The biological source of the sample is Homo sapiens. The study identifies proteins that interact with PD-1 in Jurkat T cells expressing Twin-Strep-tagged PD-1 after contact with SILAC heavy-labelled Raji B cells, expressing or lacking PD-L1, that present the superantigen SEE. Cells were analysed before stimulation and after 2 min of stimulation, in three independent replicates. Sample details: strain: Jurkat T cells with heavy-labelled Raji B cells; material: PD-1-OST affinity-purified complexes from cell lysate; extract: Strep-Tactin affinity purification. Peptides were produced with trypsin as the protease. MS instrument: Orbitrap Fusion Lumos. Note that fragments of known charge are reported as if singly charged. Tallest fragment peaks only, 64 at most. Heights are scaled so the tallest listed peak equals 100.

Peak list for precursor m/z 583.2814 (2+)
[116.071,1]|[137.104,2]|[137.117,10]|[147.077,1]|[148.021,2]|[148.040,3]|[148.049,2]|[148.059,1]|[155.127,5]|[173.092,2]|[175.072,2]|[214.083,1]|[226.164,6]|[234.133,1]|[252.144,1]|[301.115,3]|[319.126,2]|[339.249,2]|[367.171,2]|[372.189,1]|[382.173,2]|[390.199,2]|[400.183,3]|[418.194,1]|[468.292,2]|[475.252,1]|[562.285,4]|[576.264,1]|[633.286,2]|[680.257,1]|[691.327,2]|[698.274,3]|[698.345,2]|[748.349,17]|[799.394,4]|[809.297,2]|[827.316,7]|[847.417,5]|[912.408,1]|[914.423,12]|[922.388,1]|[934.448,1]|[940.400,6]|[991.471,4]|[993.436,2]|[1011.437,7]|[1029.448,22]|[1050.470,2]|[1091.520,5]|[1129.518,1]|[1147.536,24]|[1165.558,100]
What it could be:
1. K[Label:13C(6)15N(2)]DDTDDEIAK[Label:13C(6)15N(2)] (99%)
Monoisotopic mass: 1164.5481 Da
Mass error: +0.1 ppm
Intensity explained: 65%
Backbone bonds with an ion: 8 of 9
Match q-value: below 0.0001
Source protein: Calnexin (CANX, P27824)
Position in protein: 90-99
Peaks accounted for: [(1165.558, "precursor+"), (1029.448, "y9+"), (914.423, "y8+"), (137.117, "y1-H2O+"), (1011.437, "b9+"), (827.316, "b7+"), (940.400, "b8+"), (226.164, "y2+"), (155.127, "y1+"), (799.394, "y7+"), (698.274, "b6+"), (468.292, "y4+"), (339.249, "y3+"), (698.345, "y6+"), (367.171, "b3+"), (912.408, "a8+"), (252.144, "b2+"), (922.388, "b8-H2O+"), (680.257, "b6-H2O+"), (234.133, "b2-H2O+")]